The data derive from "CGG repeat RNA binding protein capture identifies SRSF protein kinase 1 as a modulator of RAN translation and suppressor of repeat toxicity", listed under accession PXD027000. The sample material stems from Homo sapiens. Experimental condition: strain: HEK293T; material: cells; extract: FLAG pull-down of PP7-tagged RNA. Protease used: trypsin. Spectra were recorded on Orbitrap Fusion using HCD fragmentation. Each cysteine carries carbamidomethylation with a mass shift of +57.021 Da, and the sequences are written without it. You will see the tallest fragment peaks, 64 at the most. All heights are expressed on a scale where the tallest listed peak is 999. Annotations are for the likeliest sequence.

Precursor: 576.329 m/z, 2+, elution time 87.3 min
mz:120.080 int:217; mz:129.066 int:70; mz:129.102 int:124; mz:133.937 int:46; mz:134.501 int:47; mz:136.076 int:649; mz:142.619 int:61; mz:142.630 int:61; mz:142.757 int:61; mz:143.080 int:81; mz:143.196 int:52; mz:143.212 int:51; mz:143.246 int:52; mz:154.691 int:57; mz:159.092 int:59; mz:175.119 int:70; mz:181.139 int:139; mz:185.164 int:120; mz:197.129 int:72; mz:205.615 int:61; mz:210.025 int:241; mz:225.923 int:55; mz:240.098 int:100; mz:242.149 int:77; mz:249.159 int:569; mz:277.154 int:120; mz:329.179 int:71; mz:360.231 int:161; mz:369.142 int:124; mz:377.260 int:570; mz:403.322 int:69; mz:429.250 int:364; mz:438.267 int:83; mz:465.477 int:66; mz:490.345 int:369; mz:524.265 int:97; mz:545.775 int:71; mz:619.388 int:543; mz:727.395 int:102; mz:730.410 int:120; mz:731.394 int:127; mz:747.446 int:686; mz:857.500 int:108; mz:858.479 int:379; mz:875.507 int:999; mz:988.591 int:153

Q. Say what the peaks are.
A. {"immonium Y": 136.076, "y1": 181.139, "internal PV": 197.129, "internal LQ": 242.149, "a2": 249.159, "b2": 277.154, "y3-NH3": 360.231, "y3": 377.260, "y7-H2O²⁺": 429.250, "y4": 490.345, "y5": 619.388, "y6": 747.446, "y7-H2O": 857.500, "y7-NH3": 858.479, "y7": 875.507, "y8": 988.591}

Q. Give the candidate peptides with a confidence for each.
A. {"YLQQELPVR[+6.0201]": "confident"}

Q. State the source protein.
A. Branched-chain alpha-ketoacid dehydrogenase kinase (BCKDK, O14874), residues 93 to 101.

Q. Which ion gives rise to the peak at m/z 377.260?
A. The identity of the m/z 377.260 peak is y3: the last 3 residues (PVR), charge 1+.

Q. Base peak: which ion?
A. m/z 875.507 = y7; the last 7 residues (QQELPVR), charge 1+.